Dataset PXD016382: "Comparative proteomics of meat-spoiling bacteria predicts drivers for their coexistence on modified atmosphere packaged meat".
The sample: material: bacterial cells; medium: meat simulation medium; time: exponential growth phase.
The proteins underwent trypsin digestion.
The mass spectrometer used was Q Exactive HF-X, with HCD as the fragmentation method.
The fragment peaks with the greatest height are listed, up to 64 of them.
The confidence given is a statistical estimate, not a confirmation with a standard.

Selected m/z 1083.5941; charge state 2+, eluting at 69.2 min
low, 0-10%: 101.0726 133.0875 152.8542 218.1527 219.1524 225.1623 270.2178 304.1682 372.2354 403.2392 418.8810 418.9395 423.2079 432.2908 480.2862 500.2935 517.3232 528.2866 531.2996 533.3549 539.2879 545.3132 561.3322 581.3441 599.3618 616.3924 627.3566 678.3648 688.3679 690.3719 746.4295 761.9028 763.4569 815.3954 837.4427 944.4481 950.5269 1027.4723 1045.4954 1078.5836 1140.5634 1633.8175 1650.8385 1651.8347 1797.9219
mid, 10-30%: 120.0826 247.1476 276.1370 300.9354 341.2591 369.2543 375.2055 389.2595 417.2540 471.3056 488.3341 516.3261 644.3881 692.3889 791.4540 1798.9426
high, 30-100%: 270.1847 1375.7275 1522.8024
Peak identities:
218.1527 → y2 +AK
432.2908 → y4 +TI
561.3322 → y5 +E
690.3719 → y6 +E
837.4427 → y7 +F
950.5269 → y8 +L
1078.5836 → y9 +Q
1375.7275 → y12 +PEA
688.3679 → y12^2
1522.8024 → y13 +F
761.9028 → y13^2
1650.8385 → y14 +Q
1797.9219 → y15 +F
270.1847 → b3 +VGI
369.2543 → b4 +V
516.3261 → b5 +F
644.3881 → b6 +Q
791.4540 → b7 +F
1633.8175 → y14-NH3
627.3566 → b6-NH3
341.2591 → a4
616.3924 → a6
763.4569 → a7
219.1524 → VF-CO internal
247.1476 → VF internal
276.1370 → FQ internal
375.2055 → VFQ internal
417.2540 → GIVF internal
423.2079 → FQF internal
539.2879 → PEAQL internal
101.0726 → Q immonium
120.0826 → F immonium
1651.8347 → y14 M+1
Proposed sequence: VGIVFQFPEAQLFEETIAK, near certain, 99%
Chemical formula: C103H156N22O29
Theoretical neutral mass: 2165.1409 Da
Precursor mass error: +15.1 ppm
Intensity explained: 69%
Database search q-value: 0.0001
Precursor neutral mass: 2165.174 Da